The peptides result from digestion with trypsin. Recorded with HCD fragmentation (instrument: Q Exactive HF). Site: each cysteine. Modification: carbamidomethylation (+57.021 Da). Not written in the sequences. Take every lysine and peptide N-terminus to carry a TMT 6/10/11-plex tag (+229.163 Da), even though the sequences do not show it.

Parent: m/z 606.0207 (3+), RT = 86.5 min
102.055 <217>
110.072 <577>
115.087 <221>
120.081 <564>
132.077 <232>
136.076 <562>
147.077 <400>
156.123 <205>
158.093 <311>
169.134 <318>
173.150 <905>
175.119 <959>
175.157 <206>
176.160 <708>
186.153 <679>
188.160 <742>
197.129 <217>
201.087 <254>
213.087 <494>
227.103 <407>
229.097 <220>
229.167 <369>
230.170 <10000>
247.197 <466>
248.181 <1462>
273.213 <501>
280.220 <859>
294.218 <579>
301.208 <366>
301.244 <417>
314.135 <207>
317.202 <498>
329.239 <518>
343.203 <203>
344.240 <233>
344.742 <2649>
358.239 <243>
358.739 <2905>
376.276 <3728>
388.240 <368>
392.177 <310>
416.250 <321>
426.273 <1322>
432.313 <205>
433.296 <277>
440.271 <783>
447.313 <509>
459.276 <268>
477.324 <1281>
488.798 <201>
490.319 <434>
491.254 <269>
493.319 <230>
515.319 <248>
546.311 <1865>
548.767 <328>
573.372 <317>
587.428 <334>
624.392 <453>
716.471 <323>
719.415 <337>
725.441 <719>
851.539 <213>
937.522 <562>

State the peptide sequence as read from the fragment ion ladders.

The precursor sits at m/z 606.0207 with charge 3+, so the neutral mass is 1815.040 Da.

y ladder as read from the C-terminus, with water plus a proton (19.018) as the base:
y1 376.276: +357.258 = K(+229.16)
y2 477.324: +101.048 = T
y3 624.392: +147.068 = F
y4 725.441: +101.049 = T
y6 937.522: +212.081 = a gap, perhaps D + P
The gap from the last y ion to the whole peptide (MH+) is 878.53, which corresponds to a stretch that the mass alone does not identify

The b series is read from the N-terminus and starts from a proton (1.007):
b1 587.428: +586.421 = K(+229.16) with the terminal +229.16
b2 716.471: +129.043 = E

b 716.471 plus y 937.522 differs from the neutral mass plus two protons by 163.06 = Y

Result: KEY<212.081>TFTK, incomplete where a mass is shown.

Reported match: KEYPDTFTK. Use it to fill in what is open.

212.081 = PD (calculated 212.080)
Whole peptide: calculated 1815.039 Da, measured 1815.040.

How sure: confident, 99%
Peak annotations:
* 376.276 = y1
* 477.324 = y2
* 624.392 = y3
* 725.441 = y4
* 937.522 = y6
* 587.428 = b1
* 294.218 = b1²⁺
* 716.471 = b2
* 358.739 = b2²⁺
* 440.271 = b3²⁺
* 488.798 = b4²⁺
* 546.311 = b5²⁺
* 851.539 = a3
* 314.135 = int PDT
* 102.055 = imm(E)
* 120.081 = imm(F)
* 136.076 = imm(Y)
* 230.170 = intact tag